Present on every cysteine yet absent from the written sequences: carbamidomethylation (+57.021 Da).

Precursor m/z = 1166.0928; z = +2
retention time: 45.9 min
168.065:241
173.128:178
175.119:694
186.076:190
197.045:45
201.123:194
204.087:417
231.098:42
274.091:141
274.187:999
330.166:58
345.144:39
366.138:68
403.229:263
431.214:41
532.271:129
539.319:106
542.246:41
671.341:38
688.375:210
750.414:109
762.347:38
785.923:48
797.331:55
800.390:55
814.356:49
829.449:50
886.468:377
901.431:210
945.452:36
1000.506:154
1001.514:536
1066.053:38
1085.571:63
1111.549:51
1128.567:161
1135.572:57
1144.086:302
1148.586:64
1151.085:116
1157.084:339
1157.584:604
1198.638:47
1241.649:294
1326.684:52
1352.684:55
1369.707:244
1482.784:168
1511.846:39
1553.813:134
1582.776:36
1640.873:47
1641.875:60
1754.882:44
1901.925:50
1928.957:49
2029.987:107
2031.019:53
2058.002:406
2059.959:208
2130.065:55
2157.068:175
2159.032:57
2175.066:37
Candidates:
- SLETENSALQLQVTEREEVR (prob. 99%)
Molecular formula: C96H163N29O38
Precursor mass error: -0.1 ppm
Share of listed intensity explained: 71%
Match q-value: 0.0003
Species: Homo sapiens
Order not fixed by the main ion series: S1-L2, Q10-E15
Ions assigned: y2+ = 274.187 | y1+ = 175.119 | p-NH3++ = 1157.584 | y17++ = 1001.514 | b18+ = 2058.002 | y15++ = 886.468 | p-H2O++ = 1157.084 | y10-NH3+ = 1241.649 | y3+ = 403.229 | y11-NH3+ = 1369.707 | y5+ = 688.375 | y7-NH3+ = 901.431 | b2+ = 201.123 | a2+ = 173.128 | b19+ = 2157.068 | y12-NH3+ = 1482.784 | y9-NH3+ = 1128.567 | y8-NH3+ = 1000.506 | y13-NH3+ = 1553.813 | y4+ = 532.271 | y12++ = 750.414 | y14-NH3+ iso1 = 1641.875 | b3+ = 330.166 | y6-NH3+ = 800.390 | y14++ = 829.449 | b8-H2O+ = 814.356 | b17+ = 1928.957 | y13++ = 785.923 | y14-NH3+ = 1640.873 | int ET = 231.098 | b5-H2O+ = 542.246 | b4+ = 431.214 | y5-NH3+ = 671.341 | b9+ = 945.452

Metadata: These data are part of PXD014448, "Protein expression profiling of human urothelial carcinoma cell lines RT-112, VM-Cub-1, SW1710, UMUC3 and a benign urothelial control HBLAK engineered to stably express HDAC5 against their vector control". Origin (species): Homo sapiens. The sample: strain: HBLAK; material: cultured cells; genotype: empty vector control; health: benign urothelial; medium: CnT-Prime epithelial culture medium. The protease here was trypsin. Measured on Q Exactive (HCD).